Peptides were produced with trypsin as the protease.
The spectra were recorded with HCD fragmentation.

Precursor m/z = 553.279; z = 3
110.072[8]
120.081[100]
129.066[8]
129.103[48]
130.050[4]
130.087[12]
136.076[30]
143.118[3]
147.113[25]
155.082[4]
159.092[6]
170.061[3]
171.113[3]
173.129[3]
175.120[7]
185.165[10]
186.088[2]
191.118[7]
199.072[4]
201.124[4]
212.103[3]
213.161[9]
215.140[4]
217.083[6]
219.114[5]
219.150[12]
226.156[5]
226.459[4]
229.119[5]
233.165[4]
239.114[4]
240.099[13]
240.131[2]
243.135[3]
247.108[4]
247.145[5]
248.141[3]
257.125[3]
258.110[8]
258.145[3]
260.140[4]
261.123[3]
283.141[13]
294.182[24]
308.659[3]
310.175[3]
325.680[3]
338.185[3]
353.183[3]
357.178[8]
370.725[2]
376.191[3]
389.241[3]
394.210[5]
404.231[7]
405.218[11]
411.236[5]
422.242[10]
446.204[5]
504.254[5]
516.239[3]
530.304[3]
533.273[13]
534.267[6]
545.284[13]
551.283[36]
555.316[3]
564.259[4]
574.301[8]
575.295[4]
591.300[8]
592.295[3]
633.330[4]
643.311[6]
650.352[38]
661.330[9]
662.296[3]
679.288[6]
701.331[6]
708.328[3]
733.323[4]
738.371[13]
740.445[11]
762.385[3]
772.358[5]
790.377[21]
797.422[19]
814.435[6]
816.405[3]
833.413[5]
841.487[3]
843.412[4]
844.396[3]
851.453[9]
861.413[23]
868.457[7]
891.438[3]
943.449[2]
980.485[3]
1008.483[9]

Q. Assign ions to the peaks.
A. 120.081 = immonium F, 129.103 = y1-H2O, 130.087 = y1-NH3, 136.076 = immonium Y, 147.113 = y1, 155.082 = int PG, 186.088 = int GQ, 191.118 = int AF-CO, 199.072 = int SE-H2O, 201.124 = int VE-CO, 217.083 = int SE, 219.114 = int AF, 219.150 = int FV-CO, 226.156 = b2, 229.119 = int VE, 240.099 = int EQ-H2O, 247.145 = int FV, 258.110 = int EQ, 283.141 = int PGQ, 294.182 = y2, 325.680 = y5 2+, 357.178 = int VEQ, 394.210 = b4-NH3, 404.231 = y3-H2O, 405.218 = y3-NH3, 411.236 = b4, 422.242 = y3, 446.204 = int PGQY, 533.273 = y4-H2O, 551.283 = y4, 574.301 = b5, 633.330 = y5-NH3, 650.352 = y5, 661.330 = b6, 708.328 = y12-NH3 2+, 762.385 = a7, 772.358 = b7-H2O, 790.377 = b7, 797.422 = y6, 833.413 = a8, 861.413 = b8, 868.457 = y7, 980.485 = a9, 1008.483 = b9

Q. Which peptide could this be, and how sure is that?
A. KPGQYSEAFVEQFK
ID confidence: 99%
Not ruled out: none close

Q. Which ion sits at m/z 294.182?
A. At m/z 294.182: y2, corresponding to the last 2 residues (FK), charge 1+.

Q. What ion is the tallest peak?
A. The m/z 120.081 peak is immonium F, meaning the immonium ion of phenylalanine.

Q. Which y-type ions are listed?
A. y1, y2, y3, y4, y5, y6 and y7.